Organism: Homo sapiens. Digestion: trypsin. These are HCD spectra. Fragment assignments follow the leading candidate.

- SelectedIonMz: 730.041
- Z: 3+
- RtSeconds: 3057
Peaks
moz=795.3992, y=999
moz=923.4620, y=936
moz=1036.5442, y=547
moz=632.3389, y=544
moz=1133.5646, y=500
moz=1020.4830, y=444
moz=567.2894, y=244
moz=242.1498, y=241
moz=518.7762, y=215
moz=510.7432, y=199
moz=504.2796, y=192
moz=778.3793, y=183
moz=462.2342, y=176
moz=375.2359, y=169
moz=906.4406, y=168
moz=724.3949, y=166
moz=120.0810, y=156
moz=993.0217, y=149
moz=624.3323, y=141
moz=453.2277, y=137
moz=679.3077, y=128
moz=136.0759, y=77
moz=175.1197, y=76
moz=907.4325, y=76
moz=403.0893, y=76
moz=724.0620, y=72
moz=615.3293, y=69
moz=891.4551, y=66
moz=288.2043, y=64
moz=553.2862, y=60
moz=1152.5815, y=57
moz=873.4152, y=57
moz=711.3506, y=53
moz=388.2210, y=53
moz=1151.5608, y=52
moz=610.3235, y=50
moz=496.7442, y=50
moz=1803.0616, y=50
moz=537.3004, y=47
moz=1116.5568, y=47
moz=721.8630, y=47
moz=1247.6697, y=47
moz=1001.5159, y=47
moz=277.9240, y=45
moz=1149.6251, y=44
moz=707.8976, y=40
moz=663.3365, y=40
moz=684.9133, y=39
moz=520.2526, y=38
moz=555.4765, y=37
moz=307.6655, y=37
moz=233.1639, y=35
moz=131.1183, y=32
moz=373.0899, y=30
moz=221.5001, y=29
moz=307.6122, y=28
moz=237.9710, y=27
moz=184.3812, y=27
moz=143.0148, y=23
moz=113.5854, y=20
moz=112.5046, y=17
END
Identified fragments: 175.1197 [y1], 288.2043 [y2], 375.2359 [y3], 504.2796 [y4], 632.3389 [y5], 795.3992 [y6], 923.4620 [y7], 462.2342 [y7^2+], 1036.5442 [y8], 518.7762 [y8^2+], 1149.6251 [y9], 242.1498 [b2], 307.6655 [y5-18^2+], 778.3793 [y6-17], 906.4406 [y7-17], 453.2277 [y7-18^2+], 873.4152 [b7-18], 1020.4830 [b8-18], 1133.5646 [b9-18], 120.0810 [immonium F], 136.0759 [immonium Y]
Suggested sequence: LQQTQEYFIIQYQESLR picked at isotope +1
Est. probability: 0.90
PTMs: none
Calculated monoisotopic mass: 2186.1008 Da
Explained intensity: 70%
Bond coverage: 10 of 16
Order not fixed by the main ion series: L1-Q2, Q3-F8